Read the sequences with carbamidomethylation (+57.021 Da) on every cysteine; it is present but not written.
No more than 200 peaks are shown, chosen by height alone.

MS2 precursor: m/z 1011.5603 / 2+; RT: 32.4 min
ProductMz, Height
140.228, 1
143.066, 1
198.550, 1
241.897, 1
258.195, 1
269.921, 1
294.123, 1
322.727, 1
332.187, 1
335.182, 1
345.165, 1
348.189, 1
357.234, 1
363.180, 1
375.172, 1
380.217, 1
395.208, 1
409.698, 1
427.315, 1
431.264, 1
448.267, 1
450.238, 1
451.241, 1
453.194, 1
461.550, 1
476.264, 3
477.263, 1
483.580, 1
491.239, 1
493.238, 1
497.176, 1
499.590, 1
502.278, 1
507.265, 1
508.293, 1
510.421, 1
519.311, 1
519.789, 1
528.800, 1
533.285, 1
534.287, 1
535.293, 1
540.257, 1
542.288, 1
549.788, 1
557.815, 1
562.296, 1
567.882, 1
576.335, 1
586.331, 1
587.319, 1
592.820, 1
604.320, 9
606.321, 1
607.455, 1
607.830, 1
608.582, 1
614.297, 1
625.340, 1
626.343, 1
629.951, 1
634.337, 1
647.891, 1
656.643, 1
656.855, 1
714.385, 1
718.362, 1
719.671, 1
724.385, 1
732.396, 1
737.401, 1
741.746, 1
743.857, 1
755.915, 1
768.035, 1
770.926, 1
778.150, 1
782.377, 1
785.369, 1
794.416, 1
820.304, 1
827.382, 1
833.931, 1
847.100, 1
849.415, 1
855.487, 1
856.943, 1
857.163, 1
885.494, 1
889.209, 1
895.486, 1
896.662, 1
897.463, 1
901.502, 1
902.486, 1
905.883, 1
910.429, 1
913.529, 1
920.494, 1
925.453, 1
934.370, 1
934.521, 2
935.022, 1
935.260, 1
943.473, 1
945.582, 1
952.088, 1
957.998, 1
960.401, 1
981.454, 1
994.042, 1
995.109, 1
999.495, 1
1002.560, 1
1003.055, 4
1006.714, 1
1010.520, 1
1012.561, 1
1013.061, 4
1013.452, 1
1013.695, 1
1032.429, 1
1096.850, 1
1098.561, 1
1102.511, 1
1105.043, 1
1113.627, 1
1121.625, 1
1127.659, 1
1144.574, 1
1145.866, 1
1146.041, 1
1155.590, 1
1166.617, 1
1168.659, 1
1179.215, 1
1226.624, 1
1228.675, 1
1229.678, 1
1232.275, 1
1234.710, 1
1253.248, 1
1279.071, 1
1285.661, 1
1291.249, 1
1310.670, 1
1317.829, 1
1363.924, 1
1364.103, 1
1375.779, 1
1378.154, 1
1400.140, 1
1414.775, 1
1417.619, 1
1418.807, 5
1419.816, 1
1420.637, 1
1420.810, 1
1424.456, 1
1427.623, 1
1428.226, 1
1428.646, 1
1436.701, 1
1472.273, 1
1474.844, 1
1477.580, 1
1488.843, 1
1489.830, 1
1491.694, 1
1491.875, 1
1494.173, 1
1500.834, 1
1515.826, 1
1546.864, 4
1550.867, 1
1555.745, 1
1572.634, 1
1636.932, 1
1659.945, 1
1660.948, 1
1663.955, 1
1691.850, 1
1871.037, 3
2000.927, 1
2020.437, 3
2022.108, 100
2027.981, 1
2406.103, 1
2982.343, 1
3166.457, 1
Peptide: GPHALGAPSLLLTGTQLYGR
Confidence in the match: good, 90%
Molecular formula: C91H148N26O26
Precursor mass error: +0.1 ppm
Backbone bonds with an ion: 12 of 19
Observed mass: 2021.106 Da
Order taken from the database: G1-P2, H3-A4, P8-S9, T15-Q16, Y18-R20
Identified fragments:
a4	335.182
b4-H2O	345.165
b4	363.180
y3	395.208
a5	448.267
b5	476.264
b5 iso1	477.263
y4	508.293
b6	533.285
b6 iso1	534.287
b7	604.320
y6	737.401
y7	794.416
b10	901.502
y18^2+	934.521
y18^2+ iso1	935.022
precursor-H2O^2+	1002.560
precursor-NH3^2+	1003.055
y10	1121.625
b12	1127.659
y11	1234.710
y13	1418.807
y13 iso1	1419.816
y14	1489.830
y15	1546.864
y16	1659.945
precursor	2022.108

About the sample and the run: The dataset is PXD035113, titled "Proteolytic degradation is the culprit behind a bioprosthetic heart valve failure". The material is from Homo sapiens. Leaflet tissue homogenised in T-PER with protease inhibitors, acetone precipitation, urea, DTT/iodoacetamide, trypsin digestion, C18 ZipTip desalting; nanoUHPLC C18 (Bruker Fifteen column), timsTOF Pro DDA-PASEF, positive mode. Digestion protease: trypsin.